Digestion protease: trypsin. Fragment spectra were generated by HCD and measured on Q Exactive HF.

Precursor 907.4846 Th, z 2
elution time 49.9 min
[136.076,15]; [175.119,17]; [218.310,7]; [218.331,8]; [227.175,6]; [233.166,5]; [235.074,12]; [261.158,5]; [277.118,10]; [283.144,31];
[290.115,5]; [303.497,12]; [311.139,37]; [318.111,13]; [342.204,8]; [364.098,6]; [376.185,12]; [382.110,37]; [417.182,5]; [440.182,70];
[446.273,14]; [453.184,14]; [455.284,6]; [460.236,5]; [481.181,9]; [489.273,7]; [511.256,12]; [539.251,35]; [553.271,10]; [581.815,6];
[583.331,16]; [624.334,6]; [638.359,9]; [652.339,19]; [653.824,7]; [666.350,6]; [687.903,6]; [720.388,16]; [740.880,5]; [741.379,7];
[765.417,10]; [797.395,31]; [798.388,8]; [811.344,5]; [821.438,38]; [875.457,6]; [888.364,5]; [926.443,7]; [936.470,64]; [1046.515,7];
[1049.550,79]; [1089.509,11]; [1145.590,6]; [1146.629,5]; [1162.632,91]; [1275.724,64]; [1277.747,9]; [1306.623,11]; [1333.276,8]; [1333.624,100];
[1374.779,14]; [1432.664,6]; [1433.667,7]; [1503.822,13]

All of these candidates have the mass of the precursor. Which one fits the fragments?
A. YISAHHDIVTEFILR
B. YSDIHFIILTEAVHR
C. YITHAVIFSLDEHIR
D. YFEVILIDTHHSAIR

Choice D, YFEVILIDTHHSAIR. In terms of matched b and y ions, the counts are 1 for A, 1 for B, 1 for C and 19 for D.

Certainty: high, 99%
Fragment ions: 175.119 y1, 446.273 y4, 583.331 y5, 720.388 y6, 821.438 y7, 936.470 y8, 1049.550 y9, 1162.632 y10, 581.815 y10(2+), 1275.724 y11, 638.359 y11(2+), 1374.779 y12, 687.903 y12(2+), 1503.822 y13, 311.139 b2, 440.182 b3, 539.251 b4, 652.339 b5, 765.417 b6, 1145.590 y10-17, 283.144 a2, 511.256 a4, 227.175 internal IL, 277.118 internal FE, 342.204 internal EVI, 376.185 internal FEV, 455.284 internal EVIL, 489.273 internal FEVI, 136.076 imm(Y)